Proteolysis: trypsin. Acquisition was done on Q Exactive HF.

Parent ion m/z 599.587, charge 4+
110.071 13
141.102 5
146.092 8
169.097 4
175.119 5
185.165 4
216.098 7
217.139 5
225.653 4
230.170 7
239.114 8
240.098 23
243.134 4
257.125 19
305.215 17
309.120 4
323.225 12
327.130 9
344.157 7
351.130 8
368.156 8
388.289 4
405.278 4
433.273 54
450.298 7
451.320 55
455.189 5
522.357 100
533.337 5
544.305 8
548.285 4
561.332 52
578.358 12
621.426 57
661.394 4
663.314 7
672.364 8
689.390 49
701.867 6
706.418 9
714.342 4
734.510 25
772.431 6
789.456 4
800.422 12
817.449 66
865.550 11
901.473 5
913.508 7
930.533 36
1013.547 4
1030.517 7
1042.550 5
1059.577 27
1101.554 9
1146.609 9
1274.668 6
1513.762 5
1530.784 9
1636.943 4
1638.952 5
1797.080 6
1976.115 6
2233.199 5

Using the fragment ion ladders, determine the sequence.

The 4+ precursor ion, m/z 599.587, has neutral mass 2394.319 Da.

y ladder, read from the C-terminal end, beginning with water plus a proton (19.018):
y1 451.320: +432.302 = K(+304.21)
y2 522.357: +71.037 = A
y3 621.426: +99.069 = V
y4 734.510: +113.084 = L/I
y5 865.550: +131.040 = M
Mass difference, last y ion to MH+: 1529.78 = an unread stretch

The b-ion series, read from the N-terminus, with a start of 1.007 (one proton):
b1 433.273: +432.266 = Q with the terminal +304.21
b2 561.332: +128.059 = Q
b3 689.390: +128.058 = Q
b4 817.449: +128.059 = Q
b5 930.533: +113.084 = L/I
b6 1059.577: +129.044 = E
b7 1146.609: +87.032 = S
b8 1274.668: +128.059 = Q
b10 1530.784: +256.116 = perhaps Q + Q

Combined: (+304.21)-QQQQLESQ[256.116 Da]MLVAK(+304.21). These steps give only the mass of each gap. L stands for leucine or isoleucine, which have the same mass.

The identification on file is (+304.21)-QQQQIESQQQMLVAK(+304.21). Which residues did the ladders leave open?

QQ accounts for the 256.116 gap (calc. 256.117).
Total: 2394.319 Da calculated, 2394.319 Da from the precursor.

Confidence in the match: secure, 99%
Assigned peaks: y2 522.36; b4 817.45; y3 621.43; y1 451.32; b1 433.27; b2 561.33; b3 689.39; b5 930.53; b6 1059.58; y4 734.51; int. QQ 257.13; cleaved tag 305.22; b4-NH3 800.42; y5 865.55; b10 1530.78; b7 1146.61; b3-NH3 672.36; b2-NH3 544.31; int. SQ 216.10; int. SQQ 344.16; b5-NH3 913.51; b8 1274.67; b6-NH3 1042.55; a2 533.34; b10-NH3 1513.76; a1 405.28; a4 789.46; int. IE 243.13; a3 661.39